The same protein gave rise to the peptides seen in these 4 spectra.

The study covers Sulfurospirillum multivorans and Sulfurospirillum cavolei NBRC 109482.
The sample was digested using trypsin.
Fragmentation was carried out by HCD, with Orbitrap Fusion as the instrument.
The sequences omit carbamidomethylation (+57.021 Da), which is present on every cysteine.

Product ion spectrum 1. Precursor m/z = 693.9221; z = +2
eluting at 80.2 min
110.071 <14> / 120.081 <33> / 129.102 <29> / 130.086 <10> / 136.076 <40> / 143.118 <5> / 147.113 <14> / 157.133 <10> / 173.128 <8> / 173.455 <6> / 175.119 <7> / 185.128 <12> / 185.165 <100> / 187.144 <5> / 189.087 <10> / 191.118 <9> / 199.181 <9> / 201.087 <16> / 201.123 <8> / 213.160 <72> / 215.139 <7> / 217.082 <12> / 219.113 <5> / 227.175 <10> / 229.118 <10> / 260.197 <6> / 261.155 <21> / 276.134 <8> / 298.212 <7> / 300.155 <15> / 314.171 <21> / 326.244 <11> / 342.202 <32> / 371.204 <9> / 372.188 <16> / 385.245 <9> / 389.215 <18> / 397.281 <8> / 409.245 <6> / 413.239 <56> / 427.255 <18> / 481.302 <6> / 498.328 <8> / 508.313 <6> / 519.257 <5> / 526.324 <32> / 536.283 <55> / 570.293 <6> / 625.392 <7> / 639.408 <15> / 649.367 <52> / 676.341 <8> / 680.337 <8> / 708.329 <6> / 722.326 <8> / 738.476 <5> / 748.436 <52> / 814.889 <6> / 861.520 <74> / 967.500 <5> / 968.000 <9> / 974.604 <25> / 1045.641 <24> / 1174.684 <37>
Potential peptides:
* LVEAILVIFQNK (0.99)
Matched peaks:
* 120.081 = immonium F
* 129.102 = y1-H2O
* 130.086 = y1-NH3
* 147.113 = y1
* 157.133 = internal AI-CO
* 185.128 = internal AI
* 185.165 = a2
* 199.181 = internal IL-CO
* 201.087 = internal EA
* 201.123 = internal VE-CO
* 213.160 = b2
* 227.175 = internal IL
* 229.118 = internal VE
* 261.155 = y2
* 276.134 = internal FQ
* 298.212 = internal AIL
* 300.155 = internal VEA
* 314.171 = internal EAI
* 326.244 = internal ILV
* 342.202 = b3
* 371.204 = y3-H2O
* 372.188 = y3-NH3
* 385.245 = a4
* 389.215 = y3
* 397.281 = internal AILV
* 413.239 = b4
* 427.255 = internal EAIL
* 498.328 = a5
* 508.313 = b5-H2O
* 519.257 = y4-NH3
* 526.324 = b5
* 536.283 = y4
* 639.408 = b6
* 649.367 = y5
* 738.476 = b7
* 748.436 = y6
* 861.520 = y7
* 974.604 = y8
* 1045.641 = y9
* 1174.684 = y10

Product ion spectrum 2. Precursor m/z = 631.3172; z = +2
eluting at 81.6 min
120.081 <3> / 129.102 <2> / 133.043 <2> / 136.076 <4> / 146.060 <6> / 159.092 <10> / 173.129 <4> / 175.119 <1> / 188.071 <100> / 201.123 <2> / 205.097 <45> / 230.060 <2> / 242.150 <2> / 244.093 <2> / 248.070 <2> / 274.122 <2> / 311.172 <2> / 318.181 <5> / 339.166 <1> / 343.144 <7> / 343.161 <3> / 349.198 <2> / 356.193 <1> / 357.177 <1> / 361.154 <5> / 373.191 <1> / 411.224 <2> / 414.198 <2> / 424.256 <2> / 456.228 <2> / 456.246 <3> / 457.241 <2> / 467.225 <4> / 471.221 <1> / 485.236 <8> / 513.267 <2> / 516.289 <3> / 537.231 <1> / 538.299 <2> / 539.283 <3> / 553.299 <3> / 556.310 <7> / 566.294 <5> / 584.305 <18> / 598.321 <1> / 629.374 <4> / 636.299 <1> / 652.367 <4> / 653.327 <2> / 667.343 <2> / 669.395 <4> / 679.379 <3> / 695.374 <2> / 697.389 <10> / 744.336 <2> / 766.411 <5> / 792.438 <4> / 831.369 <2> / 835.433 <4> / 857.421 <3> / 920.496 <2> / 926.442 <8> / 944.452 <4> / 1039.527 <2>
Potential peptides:
* AGLGGEVICSIW (0.99)
Matched peaks:
* 133.043 = immonium C(cam)
* 159.092 = immonium W
* 205.097 = y1
* 242.150 = b3
* 244.093 = internal GGE
* 318.181 = y2
* 343.144 = internal ICS-H2O
* 343.161 = internal GGEV
* 356.193 = b5
* 357.177 = internal LGGE
* 361.154 = internal ICS
* 373.191 = internal VIC
* 457.241 = a6
* 467.225 = b6-H2O
* 485.236 = b6
* 556.310 = a7
* 566.294 = b7-H2O
* 584.305 = b7
* 669.395 = a8
* 679.379 = b8-H2O
* 697.389 = b8
* 857.421 = b9
* 926.442 = b10-H2O
* 944.452 = b10
* 1039.527 = b11-H2O

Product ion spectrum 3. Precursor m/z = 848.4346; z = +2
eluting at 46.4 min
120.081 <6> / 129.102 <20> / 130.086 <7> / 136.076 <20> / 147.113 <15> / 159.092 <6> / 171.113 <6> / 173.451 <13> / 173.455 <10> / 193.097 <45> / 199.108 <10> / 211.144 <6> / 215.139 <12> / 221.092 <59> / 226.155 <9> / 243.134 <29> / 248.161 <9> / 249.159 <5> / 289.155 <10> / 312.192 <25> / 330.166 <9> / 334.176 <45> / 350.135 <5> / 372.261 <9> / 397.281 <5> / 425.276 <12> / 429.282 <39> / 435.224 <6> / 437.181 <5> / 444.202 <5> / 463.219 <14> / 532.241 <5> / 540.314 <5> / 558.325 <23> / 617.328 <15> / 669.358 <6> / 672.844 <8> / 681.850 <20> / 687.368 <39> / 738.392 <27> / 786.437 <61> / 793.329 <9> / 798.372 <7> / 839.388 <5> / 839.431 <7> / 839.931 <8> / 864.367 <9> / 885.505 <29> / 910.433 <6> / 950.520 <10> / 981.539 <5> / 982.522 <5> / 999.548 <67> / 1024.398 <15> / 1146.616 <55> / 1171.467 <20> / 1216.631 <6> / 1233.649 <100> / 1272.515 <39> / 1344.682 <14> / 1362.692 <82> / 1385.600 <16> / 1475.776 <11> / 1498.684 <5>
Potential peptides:
* GYIESFNVVEEGPKK (0.99)
Matched peaks:
* 120.081 = immonium F
* 129.102 = y1-H2O
* 130.086 = y1-NH3
* 136.076 = immonium Y
* 147.113 = y1
* 193.097 = a2
* 215.139 = internal IE-CO
* 221.092 = b2
* 226.155 = internal PK
* 243.134 = internal IE
* 330.166 = internal IES
* 334.176 = b3
* 372.261 = y3
* 429.282 = y4
* 435.224 = a4
* 463.219 = b4
* 532.241 = b5-H2O
* 540.314 = y5-H2O
* 558.325 = y5
* 617.328 = y11 2+
* 669.358 = y6-H2O
* 672.844 = y12-H2O 2+
* 681.850 = y12 2+
* 687.368 = y6
* 738.392 = y13 2+
* 786.437 = y7
* 839.431 = prec-H2O 2+
* 839.931 = prec-H2O 2+ isotope
* 885.505 = y8
* 910.433 = b8
* 981.539 = y9-H2O
* 982.522 = y9-NH3
* 999.548 = y9
* 1146.616 = y10
* 1216.631 = y11-NH3
* 1233.649 = y11
* 1344.682 = y12-H2O
* 1362.692 = y12
* 1475.776 = y13
Another precursor seems to contribute: TPIITFCAGYECHK/2 at m/z 848.90, with b2 199.108, b3 312.192, b4 425.276, y3 444.202, y6 793.329, y7 864.367, y8 1024.398, y9 1171.467, y10 1272.515, y11 1385.600, y12 1498.684

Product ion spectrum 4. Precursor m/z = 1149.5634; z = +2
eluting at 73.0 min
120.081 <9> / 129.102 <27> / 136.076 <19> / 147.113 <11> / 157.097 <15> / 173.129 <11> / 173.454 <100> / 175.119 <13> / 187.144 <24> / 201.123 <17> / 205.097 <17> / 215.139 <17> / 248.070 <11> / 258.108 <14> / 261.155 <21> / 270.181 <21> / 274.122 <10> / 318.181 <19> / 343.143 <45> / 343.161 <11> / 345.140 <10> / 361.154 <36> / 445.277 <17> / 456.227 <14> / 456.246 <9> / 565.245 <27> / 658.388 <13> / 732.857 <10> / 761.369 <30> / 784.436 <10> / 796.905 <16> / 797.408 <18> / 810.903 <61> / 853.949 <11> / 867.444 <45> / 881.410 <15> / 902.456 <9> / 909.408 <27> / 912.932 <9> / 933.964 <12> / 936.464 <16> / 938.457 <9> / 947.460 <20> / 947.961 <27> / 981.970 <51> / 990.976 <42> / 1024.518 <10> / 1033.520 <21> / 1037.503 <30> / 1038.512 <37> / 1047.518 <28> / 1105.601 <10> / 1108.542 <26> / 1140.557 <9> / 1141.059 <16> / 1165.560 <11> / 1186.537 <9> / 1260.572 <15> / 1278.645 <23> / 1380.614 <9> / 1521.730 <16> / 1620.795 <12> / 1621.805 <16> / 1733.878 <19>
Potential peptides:
* GVLSNDDAHKAGLGGEVICSIW (0.99)
Matched peaks:
* 129.102 = a2
* 157.097 = b2
* 173.129 = internal LS-CO
* 201.123 = internal LS
* 205.097 = y1
* 248.070 = internal CS
* 270.181 = b3
* 274.122 = internal IC
* 318.181 = y2
* 343.143 = internal ICS-H2O
* 343.161 = internal GGEV
* 361.154 = internal ICS
* 565.245 = y4
* 761.369 = b16 2+
* 810.903 = b17 2+
* 867.444 = b18 2+
* 881.410 = a9
* 909.408 = b9
* 938.457 = b19-H2O 2+
* 947.460 = b19 2+
* 947.961 = b19 2+ isotope
* 981.970 = b20-H2O 2+
* 990.976 = b20 2+
* 1037.503 = b10
* 1038.512 = b21-H2O 2+
* 1047.518 = b21 2+
* 1108.542 = b11
* 1140.557 = prec-H2O 2+
* 1141.059 = prec-NH3 2+
* 1165.560 = b12
* 1278.645 = b13
* 1521.730 = b16
* 1620.795 = b17
* 1621.805 = b17 isotope
* 1733.878 = b18

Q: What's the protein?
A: Small ribosomal subunit protein uS8 (rpsH, A0AA86AQM2, Sulfurospirillum multivorans).

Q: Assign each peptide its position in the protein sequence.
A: LVEAILVIFQNK (31-42), GYIESFNVVEEGPKK (43-57), GVLSNDDAHKAGLGGEVICSIW (110-131), AGLGGEVICSIW (120-131).

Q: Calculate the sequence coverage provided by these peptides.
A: Coverage by residue: 49 of 131 (37%).